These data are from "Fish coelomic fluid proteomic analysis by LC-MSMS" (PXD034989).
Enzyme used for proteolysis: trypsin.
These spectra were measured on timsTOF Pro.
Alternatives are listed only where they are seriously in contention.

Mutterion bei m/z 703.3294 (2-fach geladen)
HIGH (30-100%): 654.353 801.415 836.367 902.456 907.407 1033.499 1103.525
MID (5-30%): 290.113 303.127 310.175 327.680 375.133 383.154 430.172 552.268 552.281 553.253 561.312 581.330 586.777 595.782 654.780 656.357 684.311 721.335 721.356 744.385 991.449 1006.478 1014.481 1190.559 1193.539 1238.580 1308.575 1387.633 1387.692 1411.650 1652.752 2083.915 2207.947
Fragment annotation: 561.312 (y4), 721.335 (y5), 836.367 (y6), 907.407 (y7), 1006.478 (y8), 1103.525 (y9), 552.268 (y9++), 1190.559 (y10), 595.782 (y10++), 303.127 (b3), 586.777 (y10-H2O++), 383.154 (b4-NH3), 552.281 (b6-H2O)
Candidate peptides: {"TNSPVADC(+57.02)SLWR": "near certain"}
PTMs: carbamidomethylation on C8
Precursor error: -1.0 ppm
Backbone bonds with an ion: 7 of 11
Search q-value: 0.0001
Stretches of unproven order: T1-N2, S9-R12